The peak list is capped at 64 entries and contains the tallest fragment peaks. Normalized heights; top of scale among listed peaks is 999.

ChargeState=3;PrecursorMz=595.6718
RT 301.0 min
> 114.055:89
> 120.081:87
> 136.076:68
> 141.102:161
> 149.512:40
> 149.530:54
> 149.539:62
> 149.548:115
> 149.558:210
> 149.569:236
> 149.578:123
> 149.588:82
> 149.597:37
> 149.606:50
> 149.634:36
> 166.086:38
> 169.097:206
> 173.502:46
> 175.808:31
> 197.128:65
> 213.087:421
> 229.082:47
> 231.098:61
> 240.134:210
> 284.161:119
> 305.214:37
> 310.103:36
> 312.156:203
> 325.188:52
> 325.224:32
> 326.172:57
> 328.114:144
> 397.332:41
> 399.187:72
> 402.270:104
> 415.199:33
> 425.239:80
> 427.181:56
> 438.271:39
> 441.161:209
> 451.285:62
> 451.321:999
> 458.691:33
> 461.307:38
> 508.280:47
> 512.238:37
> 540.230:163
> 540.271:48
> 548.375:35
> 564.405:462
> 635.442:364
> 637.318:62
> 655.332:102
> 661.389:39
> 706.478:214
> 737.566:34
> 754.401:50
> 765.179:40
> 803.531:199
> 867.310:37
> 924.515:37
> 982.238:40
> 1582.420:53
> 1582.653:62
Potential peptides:
1. [Acetyl]-ADPDVLTEVPAALK[TMTpro]	99%
Precursor error: +2.4 ppm
Matched intensity: 53%
Backbone bonds with an ion: 9 of 13
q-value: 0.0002
Order taken from the database: P3-D4, L6-V9
Identified fragments: 114.055 b1, 229.082 b2, 240.134 internal PAA, 305.214 cleaved tag, 312.156 internal PDV, 326.172 internal EVP, 328.114 internal DPD, 402.270 y5^2, 425.239 internal PDVL, 427.181 internal DPDV, 441.161 b4, 451.321 y1, 512.238 a5, 540.230 b5, 564.405 y2, 635.442 y3, 655.332 internal PDVLTE, 706.478 y4, 803.531 y5

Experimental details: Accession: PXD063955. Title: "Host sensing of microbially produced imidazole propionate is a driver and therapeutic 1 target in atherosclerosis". Sample origin: Mus musculus. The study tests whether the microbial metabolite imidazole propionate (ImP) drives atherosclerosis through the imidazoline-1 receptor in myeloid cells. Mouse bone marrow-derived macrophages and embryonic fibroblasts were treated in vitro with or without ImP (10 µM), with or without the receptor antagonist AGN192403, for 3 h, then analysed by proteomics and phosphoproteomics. Protease: trypsin. Acquisition details: instrument Orbitrap Fusion, fragmentation HCD.